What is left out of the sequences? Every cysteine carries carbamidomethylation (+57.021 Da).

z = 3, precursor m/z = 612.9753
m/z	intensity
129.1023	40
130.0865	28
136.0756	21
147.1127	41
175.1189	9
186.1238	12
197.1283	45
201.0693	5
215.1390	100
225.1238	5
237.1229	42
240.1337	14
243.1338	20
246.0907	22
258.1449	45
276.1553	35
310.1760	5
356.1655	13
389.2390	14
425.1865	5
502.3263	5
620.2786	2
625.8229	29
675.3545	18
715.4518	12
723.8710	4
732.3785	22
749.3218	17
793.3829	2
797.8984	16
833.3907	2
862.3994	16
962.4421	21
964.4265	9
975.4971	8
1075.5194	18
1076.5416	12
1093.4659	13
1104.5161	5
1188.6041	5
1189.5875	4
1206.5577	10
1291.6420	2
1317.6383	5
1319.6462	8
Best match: ELMNVSNRFDELLEK
Confidence: secure
Mods: none
Formula: C79H129N21O27S
Calculated mass: 1835.9087 Da
Backbone bonds with an ion: 9 of 14
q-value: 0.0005
Taxon: Arabidopsis thaliana
Peak labels: 129.1023: y1-H2O, 130.0865: y1-NH3, 147.1127: y1, 215.1390: a2, 225.1238: b2-H2O, 243.1338: b2, 246.0907: internal-MN, 258.1449: y2-H2O, 276.1553: y2, 356.1655: b3-H2O, 389.2390: y3, 502.3263: y4, 625.8229: y10 2+, 675.3545: y11 2+, 723.8710: y12-NH3 2+, 732.3785: y12 2+, 797.8984: y13 2+, 1206.5577: b10

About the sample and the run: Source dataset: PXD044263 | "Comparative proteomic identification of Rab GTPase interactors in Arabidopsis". organism=Arabidopsis thaliana. Conditions of this sample: strain: Col-0; material: roots; treatment: naphthyl acetic acid; dose: 5 µM; time: 3 days after treatment (17 days growth); medium: 0.3x Murashige and Skoog, 1% sucrose, liquid; extract: anti-GFP co-immunoprecipitation of crosslinked microsomes. Proteins were subjected to digestion with trypsin. The mass spectrometer used for acquisition was Q Exactive.